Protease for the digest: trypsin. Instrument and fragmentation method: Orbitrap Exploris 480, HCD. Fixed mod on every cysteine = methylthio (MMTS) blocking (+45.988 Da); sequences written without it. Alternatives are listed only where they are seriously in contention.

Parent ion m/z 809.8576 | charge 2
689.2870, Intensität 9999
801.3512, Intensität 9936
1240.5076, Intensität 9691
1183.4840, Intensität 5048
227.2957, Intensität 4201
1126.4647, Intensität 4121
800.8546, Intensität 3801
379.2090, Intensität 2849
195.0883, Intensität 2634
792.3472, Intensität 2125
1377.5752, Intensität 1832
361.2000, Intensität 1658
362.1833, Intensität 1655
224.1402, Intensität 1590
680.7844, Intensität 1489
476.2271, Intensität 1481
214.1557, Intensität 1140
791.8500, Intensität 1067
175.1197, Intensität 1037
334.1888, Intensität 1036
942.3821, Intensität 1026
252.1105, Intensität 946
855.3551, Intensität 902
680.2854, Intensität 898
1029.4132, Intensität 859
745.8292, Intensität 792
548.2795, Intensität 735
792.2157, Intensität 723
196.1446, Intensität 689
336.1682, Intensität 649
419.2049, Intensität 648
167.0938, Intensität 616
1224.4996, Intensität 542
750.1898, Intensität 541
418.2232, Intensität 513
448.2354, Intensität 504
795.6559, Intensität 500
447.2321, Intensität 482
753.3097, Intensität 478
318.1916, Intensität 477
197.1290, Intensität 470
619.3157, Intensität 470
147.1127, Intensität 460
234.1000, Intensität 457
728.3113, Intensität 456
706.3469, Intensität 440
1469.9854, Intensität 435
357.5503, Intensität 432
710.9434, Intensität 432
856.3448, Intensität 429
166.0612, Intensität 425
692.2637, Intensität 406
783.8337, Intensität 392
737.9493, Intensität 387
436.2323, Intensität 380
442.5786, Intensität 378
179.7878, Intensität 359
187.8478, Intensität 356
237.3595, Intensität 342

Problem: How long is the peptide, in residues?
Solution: 16 residues in total.

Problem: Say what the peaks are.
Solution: 689.2870 [y14(2+)], 801.3512 [p-NH3(2+)], 1240.5076 [y13], 1183.4840 [y12], 1126.4647 [y11], 800.8546 [p-H2O(2+)], 379.2090 [b3], 195.0883 [HG internal], 1377.5752 [y14], 361.2000 [b3-H2O], 362.1833 [b3-NH3], 224.1402 [b2-H2O], 680.7844 [y14-H2O(2+) isotope], 476.2271 [b5-NH3], 214.1557 [a2], 175.1197 [y1], 942.3821 [y9], 252.1105 [HGG internal], 855.3551 [y8], 680.2854 [y14-H2O(2+)], 1029.4132 [y10], 745.8292 [y15(2+)], 548.2795 [y5], 419.2049 [b4-NH3], 167.0938 [HG-CO internal], 418.2232 [b4-H2O], 447.2321 [y4], 619.3157 [y6], 706.3469 [y7], 436.2323 [b4]

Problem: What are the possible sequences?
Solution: QLHGGPSSCSATGTNR (prob. 0.99)